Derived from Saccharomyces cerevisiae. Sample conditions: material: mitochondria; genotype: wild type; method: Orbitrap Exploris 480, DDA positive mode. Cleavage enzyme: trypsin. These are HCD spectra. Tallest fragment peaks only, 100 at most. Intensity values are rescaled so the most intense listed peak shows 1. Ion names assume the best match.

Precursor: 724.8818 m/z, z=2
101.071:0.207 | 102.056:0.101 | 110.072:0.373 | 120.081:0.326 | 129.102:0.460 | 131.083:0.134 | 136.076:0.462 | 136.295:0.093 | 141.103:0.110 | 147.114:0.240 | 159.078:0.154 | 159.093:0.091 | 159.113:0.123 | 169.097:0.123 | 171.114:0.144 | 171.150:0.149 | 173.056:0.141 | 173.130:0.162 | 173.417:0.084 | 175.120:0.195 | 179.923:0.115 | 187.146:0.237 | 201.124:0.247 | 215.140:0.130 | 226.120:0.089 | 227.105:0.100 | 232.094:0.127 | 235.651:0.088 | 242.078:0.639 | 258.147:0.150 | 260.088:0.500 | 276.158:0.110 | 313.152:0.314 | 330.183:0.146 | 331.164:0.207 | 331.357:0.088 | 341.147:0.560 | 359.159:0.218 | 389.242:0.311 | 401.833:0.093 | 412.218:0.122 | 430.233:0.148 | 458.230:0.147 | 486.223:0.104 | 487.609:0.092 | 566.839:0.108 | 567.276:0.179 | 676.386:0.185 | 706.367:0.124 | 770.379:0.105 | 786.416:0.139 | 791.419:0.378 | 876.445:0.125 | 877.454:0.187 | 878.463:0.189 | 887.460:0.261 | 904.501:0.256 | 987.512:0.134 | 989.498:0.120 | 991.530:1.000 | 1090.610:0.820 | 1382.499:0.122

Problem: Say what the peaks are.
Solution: 147.114 -> y1+, 276.158 -> y2+, 389.242 -> y3+, 676.386 -> y6+, 791.419 -> y7+, 904.501 -> y8+, 991.530 -> y9+, 1090.610 -> y10+, 173.056 -> b2+, 260.088 -> b3+, 359.159 -> b4+, 458.230 -> b5+, 129.102 -> y1-H2O+, 258.147 -> y2-H2O+, 887.460 -> y8-NH3+, 242.078 -> b3-H2O+, 341.147 -> b4-H2O+, 232.094 -> a3+, 331.164 -> a4+, 430.233 -> a5+, 173.130 -> int SI-CO, 201.124 -> int SI, 102.056 -> imm(E)

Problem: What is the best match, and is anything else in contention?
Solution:
1) N[+0.9840]GSVVSIDTSVLEK, probability 0.98

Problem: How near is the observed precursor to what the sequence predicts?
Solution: We calculate m/z 724.8776, so the error is +5.8 ppm.